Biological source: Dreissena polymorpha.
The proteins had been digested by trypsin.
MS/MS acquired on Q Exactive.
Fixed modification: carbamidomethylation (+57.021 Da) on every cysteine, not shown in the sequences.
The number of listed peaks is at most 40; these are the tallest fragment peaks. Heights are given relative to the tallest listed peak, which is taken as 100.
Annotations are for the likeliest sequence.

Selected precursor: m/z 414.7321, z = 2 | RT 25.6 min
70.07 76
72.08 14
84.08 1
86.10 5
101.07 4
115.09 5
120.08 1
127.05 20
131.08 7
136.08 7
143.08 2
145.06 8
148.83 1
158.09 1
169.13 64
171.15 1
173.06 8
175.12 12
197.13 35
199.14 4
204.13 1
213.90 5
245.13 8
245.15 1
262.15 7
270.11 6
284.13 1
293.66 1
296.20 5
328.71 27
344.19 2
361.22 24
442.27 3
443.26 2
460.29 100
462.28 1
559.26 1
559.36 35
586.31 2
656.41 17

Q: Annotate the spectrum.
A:
- 175.12: y1 +R
- 262.15: y2 +S
- 361.22: y3 +V
- 460.29: y4 +V
- 559.36: y5 +V
- 656.41: y6 +P
- 328.71: y6 2+
- 173.06: b2 +GD
- 270.11: b3 +P
- 158.09: y1-NH3
- 245.13: y2-NH3
- 344.19: y3-NH3
- 442.27: y4-H2O
- 443.26: y4-NH3
- 145.06: a2
- 169.13: internal PV-CO
- 171.15: internal VV-CO
- 197.13: internal PV
- 199.14: internal VV
- 296.20: internal PVV
- 70.07: immonium P
- 72.08: immonium V

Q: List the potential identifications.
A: GDPVVVSR - 99%